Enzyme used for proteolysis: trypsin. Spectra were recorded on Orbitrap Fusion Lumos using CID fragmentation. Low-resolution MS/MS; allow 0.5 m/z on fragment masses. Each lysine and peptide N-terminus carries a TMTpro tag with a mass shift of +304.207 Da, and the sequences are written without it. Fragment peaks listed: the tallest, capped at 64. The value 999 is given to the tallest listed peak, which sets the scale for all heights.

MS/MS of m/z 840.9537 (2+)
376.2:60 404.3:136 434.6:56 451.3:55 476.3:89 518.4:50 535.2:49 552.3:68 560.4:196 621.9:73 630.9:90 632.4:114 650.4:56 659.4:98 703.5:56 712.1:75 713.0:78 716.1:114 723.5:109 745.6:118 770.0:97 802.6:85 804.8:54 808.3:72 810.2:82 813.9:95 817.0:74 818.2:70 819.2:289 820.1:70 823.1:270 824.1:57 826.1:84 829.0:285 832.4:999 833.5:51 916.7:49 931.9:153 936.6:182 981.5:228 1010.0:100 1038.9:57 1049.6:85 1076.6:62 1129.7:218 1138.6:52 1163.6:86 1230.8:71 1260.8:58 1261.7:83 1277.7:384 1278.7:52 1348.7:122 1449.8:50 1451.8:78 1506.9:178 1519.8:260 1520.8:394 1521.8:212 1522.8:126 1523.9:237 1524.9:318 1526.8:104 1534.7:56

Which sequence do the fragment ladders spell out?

The 2+ precursor ion, m/z 840.9537, has neutral mass 1679.893 Da.

y series, reading in from the C-terminus, initial value water plus a proton (19.018):
y? 451.3: +432.3 = perhaps K(+304.21)
y? 552.3: +101.0 = T
y? 936.6: +384.3 = a gap of unknown composition
y? 1049.6: +113.0 = L/I
y? 1163.6: +114.0 = N
y? 1277.7: +114.1 = N
Gap between the last y ion and the whole peptide (MH+): 403.2 = V with the terminal +304.21

b-ion series, N-terminus onward, starting at 1.007 (a proton):
b1 404.3: +403.3 = V with the terminal +304.21
b2 518.4: +114.1 = N
b3 632.4: +114.0 = N
b4 745.6: +113.2 = L/I
b5 802.6: +57.0 = G
b6 916.7: +114.1 = N
b8 1129.7: +213.0 = perhaps G + R, or N + V (order unknown)
b9 1230.8: +101.1 = T
b11 1506.9: +276.1 = perhaps E + F, or E + M(+15.99), or L/I + Y (order unknown)
Whole peptide (MH+, less water) minus the last b ion: 156.0 = R

Combined: VNNLGN{213.0}T{276.1}R. These steps give only the mass of each gap. L stands for leucine or isoleucine, which have the same mass.

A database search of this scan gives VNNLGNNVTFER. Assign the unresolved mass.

213.0: NV, 213.111 by calculation
276.1: FE, 276.111 by calculation
The peptide's calculated mass is 1679.892 Da.

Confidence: 99%
What each peak is: 376.2 -> a1+, 404.3 -> b1+, 451.3 -> y3+, 518.4 -> b2+, 535.2 -> y4-NH3+, 552.3 -> y4+, 632.4 -> b3+, 745.6 -> b4+, 802.6 -> b5+, 832.4 -> p-H2O++, 916.7 -> b6+, 936.6 -> y8+, 1049.6 -> y9+, 1129.7 -> b8+, 1163.6 -> y10+, 1230.8 -> b9+, 1260.8 -> y11-NH3+, 1277.7 -> y11+, 1278.7 -> y11+ M+1, 1506.9 -> b11+